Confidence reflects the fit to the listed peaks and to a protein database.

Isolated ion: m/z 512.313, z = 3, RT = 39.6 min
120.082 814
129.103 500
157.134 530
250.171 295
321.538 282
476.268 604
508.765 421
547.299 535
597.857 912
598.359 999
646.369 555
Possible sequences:
  AIGVPPGLAIVAFGPR (probable)
Modifications: none; Formula: C73H119N19O17; Calculated monoisotopic mass: 1533.9031 Da; Intensity explained: 77%; Bonds covered: 4 of 15; Residues the ladder does not order: A1-V4, P5-I10, F13-R16
Ions assigned:
120.082 immonium F
157.134 a2
476.268 y4
547.299 y5
597.857 y12++
598.359 y12++ 13C
646.369 y6

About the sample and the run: The sample is from Acididesulfobacillus acetoxydans. Conditions of this sample: strain: DSM 29876; material: cells; medium: anoxic basal medium with glycerol and yeast extract; time: mid-exponential phase; treatment: nitrate as electron acceptor (20 mM nitrate). Digestion of the proteins employed trypsin. Acquired on Orbitrap Exploris 480 with HCD.